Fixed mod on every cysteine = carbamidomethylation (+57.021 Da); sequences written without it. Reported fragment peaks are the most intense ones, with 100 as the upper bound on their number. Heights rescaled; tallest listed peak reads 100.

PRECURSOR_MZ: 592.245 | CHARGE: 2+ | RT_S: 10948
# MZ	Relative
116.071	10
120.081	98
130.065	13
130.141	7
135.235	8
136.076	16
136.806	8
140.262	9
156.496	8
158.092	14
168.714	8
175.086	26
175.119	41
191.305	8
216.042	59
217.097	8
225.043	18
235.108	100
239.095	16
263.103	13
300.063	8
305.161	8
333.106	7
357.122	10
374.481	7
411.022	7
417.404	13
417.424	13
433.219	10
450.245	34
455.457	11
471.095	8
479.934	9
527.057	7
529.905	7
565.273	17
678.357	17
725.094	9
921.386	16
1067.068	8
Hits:
  DFY[Phospho]LDQFR (confidence 99%)
Mods: phosphorylation on Y3
Share of listed intensity explained: 63%
Backbone bonds with an ion: 5 of 7
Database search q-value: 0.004
Protein's organism: Mus musculus
Residues the ladder does not order: D1-F2, Q6-F7
Fragment annotation: y1+ = 175.119, y3+ = 450.245, y4+ = 565.273, y5+ = 678.357, y6+ = 921.386, b2+ = 263.103, y1-NH3+ = 158.092, y2-NH3+ = 305.161, y3-NH3+ = 433.219, a2+ = 235.108, internal-Y[Phospho]L = 357.122, immonium F = 120.081, immonium Y = 136.076, immonium Y(ph) = 216.042

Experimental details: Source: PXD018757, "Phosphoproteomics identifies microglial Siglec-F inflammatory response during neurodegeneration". Organism(s): Mus musculus. The sample: method: TMT labelled, phosphopeptide enrichment, LC-MS/MS; extract: phosphotyrosine enrichment. The digesting enzyme was trypsin. These are HCD spectra.